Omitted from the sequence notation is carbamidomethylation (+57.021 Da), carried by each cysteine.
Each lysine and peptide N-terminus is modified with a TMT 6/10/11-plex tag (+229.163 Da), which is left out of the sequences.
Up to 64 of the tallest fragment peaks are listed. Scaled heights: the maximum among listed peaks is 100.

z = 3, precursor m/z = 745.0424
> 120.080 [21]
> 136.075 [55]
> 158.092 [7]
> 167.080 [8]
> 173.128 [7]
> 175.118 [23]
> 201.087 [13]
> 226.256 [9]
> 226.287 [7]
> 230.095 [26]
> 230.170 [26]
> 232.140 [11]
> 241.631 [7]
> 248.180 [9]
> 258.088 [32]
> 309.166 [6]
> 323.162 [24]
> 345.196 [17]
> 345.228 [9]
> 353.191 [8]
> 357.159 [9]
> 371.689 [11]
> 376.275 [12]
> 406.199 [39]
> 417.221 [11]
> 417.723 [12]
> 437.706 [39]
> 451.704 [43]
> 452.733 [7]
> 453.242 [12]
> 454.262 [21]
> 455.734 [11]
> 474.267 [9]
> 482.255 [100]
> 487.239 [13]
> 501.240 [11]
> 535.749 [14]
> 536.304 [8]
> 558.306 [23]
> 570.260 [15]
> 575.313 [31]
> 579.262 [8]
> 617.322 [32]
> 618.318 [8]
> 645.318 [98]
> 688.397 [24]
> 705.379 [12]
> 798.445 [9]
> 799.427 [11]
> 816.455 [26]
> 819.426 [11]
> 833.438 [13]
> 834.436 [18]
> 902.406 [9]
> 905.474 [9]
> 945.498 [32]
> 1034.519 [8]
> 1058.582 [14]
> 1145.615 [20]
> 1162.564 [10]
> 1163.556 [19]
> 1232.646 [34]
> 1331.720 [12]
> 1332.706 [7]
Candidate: DHYPCVSSLEQLTELGR
Est. probability: 99%
Formula: C93[13C]4H154N25[15N]O32S
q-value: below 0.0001
From protein: Cytoskeleton-associated protein 2 (CKAP2, Q8WWK9)
Residues: 644-660
Annotated peaks:
* 482.255 = b2
* 645.318 = b3
* 136.075 = immonium Y
* 451.704 = b5++
* 1232.646 = y11
* 945.498 = y8
* 258.088 = int. PC
* 617.322 = a3
* 575.313 = y5
* 230.170 = cleaved tag
* 230.095 = int. PC-CO
* 816.455 = y7
* 688.397 = y6
* 323.162 = b3++
* 175.118 = y1
* 454.262 = a2
* 1145.615 = y10
* 345.196 = b1
* 1058.582 = y9
* 535.749 = b7-H2O++
* 1331.720 = y12
* 799.427 = y7-NH3
* 501.240 = b6++
* 232.140 = y2
* 371.689 = b4++
* 798.445 = y7-H2O
* 474.267 = y4
* 902.406 = b5
* 357.159 = int. PCV
* 579.262 = b8-H2O++
* 241.631 = b2++
* 158.092 = y1-NH3

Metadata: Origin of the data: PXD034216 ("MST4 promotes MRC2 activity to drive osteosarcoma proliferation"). This sample is of Homo sapiens origin. Conditions of this sample: strain: SaOS-2; material: osteosarcoma cells; tmt mix: MST4 overexpression and empty vector control, three replicates each. The peptides come from proteins digested with trypsin. Mass spectrometer: Orbitrap Fusion. Fragmentation method: HCD.